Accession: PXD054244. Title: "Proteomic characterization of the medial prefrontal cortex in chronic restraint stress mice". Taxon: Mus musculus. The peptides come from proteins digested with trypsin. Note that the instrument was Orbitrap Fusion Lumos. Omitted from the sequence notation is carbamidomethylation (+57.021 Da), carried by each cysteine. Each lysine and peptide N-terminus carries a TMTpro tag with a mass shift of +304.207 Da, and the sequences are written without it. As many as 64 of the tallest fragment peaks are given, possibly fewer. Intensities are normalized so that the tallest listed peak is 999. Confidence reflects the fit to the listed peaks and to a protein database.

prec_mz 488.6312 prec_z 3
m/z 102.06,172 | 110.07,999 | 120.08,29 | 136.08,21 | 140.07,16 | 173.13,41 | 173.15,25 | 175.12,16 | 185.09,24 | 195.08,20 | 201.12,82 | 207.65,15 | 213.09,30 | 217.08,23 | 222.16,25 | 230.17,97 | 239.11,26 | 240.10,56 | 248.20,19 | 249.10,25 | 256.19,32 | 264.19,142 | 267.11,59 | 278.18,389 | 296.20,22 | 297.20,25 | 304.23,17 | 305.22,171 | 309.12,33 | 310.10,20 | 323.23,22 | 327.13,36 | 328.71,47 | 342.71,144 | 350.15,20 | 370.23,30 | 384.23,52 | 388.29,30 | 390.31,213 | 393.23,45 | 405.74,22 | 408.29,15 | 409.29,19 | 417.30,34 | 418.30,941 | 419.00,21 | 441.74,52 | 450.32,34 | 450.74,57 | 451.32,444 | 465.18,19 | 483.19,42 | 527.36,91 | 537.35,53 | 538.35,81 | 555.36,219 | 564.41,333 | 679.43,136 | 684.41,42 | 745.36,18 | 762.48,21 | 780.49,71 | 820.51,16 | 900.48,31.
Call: HLEESIK 85%
Molecular formula: C53[13C]14H112N12[15N]4O19
Calculated mass: 1462.8641 Da
Precursor mass error: +5.3 ppm
Intensity explained: 55%
Bond coverage: 4 of 6
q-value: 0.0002
Protein: CDK5 regulatory subunit-associated protein 2 (Cdk5rap2, Q8K389)
Measured neutral mass: 1462.872 Da
Explained peaks: 110.07 immonium H, 451.32 y1, 278.18 b2^2+, 564.41 y2, 555.36 b2, 102.06 immonium E, 305.22 intact tag, 342.71 b3^2+, 527.36 a2, 201.12 internal-SI, 780.49 y4, 450.74 b5^2+, 537.35 b2-H2O, 441.74 b5-H2O^2+, 173.13 internal-SI-CO, 900.48 b5, 217.08 internal-ES